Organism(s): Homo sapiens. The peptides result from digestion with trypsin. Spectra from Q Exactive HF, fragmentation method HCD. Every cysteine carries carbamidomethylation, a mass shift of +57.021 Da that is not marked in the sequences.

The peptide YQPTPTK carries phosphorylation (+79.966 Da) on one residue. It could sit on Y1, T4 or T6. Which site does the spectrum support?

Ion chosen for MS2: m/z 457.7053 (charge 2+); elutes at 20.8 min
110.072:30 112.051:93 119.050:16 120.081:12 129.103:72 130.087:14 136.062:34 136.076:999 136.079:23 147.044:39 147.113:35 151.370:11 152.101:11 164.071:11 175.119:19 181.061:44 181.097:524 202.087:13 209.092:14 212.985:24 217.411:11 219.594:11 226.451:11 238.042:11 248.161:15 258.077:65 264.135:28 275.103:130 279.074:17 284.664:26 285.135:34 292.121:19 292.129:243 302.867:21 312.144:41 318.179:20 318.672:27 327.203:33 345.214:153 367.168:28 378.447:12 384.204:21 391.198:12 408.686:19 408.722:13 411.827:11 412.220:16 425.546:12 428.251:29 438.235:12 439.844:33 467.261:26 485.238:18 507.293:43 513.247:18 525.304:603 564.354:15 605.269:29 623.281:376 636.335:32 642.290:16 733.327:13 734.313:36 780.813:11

The position is T4, as in YQPT[+79.9663]PTK. Compatible with y2 at 248.161 and y3 at 345.214: T4. Not compatible: T6. b2 at 292.129, y5²⁺ at 312.144 and y5 at 623.281 can be matched with the modification on T4, but not with it on Y1.

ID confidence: very strong
Annotated peaks:
mz,ion
129.103,y1-H2O
130.087,y1-NH3
136.076,imm Y
147.113,y1
248.161,y2
264.135,a2
275.103,b2-NH3
279.074,PT[+79.9663] internal
292.129,b2
312.144,y5²⁺
327.203,y3-H2O
345.214,y3
367.168,y6-H2O²⁺
428.251,y4-H3PO4
525.304,y5-H3PO4
605.269,y5-H2O
623.281,y5
733.327,y6-H2O
734.313,y6-NH3